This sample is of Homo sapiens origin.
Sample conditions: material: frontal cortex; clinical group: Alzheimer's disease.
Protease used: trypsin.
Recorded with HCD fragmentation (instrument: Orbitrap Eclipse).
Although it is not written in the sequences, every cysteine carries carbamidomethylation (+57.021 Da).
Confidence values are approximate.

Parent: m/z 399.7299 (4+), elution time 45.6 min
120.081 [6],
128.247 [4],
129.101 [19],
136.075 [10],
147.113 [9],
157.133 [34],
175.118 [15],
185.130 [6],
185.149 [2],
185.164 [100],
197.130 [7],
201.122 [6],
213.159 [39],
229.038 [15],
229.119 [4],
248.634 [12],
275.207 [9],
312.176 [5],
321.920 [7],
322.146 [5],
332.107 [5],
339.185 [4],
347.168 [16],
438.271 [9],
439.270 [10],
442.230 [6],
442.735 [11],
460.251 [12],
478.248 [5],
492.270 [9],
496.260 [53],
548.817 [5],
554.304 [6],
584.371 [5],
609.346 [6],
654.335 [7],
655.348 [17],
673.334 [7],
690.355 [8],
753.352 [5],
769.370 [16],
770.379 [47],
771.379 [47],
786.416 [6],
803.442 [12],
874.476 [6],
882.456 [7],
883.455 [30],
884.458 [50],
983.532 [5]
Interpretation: AIQEHPVVLLPSHR (99%)
Mods: none; Elemental formula: C72H118N22O19; Theoretical neutral mass: 1594.8944 Da; Taxon: Homo sapiens; Stretches of unproven order: A1-I2, Q3-E4, H5-V8, P11-S12
Assignments: 157.133 [a2] | 175.118 [y1] | 185.130 [b2] | 248.634 [y4 2+] | 312.176 [y2] | 442.230 [b4] | 478.248 [y4-H2O] | 496.260 [y4] | 609.346 [y5] | 874.476 [b8]